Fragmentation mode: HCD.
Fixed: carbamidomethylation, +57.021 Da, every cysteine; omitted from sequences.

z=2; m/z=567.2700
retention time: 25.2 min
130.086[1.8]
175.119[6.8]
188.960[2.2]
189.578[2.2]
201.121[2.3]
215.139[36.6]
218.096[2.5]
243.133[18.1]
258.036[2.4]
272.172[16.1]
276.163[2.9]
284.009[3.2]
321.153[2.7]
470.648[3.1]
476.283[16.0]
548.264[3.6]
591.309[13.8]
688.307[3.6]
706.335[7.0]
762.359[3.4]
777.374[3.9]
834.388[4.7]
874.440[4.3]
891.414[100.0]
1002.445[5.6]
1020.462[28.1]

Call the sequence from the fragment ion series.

Precursor (2+) at m/z 567.2700: neutral mass 1132.525 Da.

Take water plus a proton (19.018) as the start and read the y series from the C-terminus:
y1 175.119: +156.101 = R
y2 276.163: +101.044 = T
y4 476.283: +200.120 = a gap that could be L/I + S, or T + V
y5 591.309: +115.026 = D
y6 706.335: +115.026 = D
y7 777.374: +71.039 = A
y8 834.388: +57.014 = G
y9 891.414: +57.026 = G
y10 1020.462: +129.048 = E
Remaining mass between the last y ion and MH+: 113.07 = L/I

Combined: LEGGADD<gap 200.120>TR. These steps give only the mass of each gap. Mass does not tell L from I, so L stands for either.

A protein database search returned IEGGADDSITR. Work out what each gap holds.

- SI: calculated 200.116, observed 200.120
Whole peptide: calculated 1132.536 Da, measured 1132.525.

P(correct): 90%
Marked peaks: 175.119 [y1]; 215.139 [a2]; 243.133 [b2]; 276.163 [y2]; 476.283 [y4]; 591.309 [y5]; 706.335 [y6]; 777.374 [y7]; 834.388 [y8]; 891.414 [y9]; 1002.445 [y10-H2O]; 1020.462 [y10]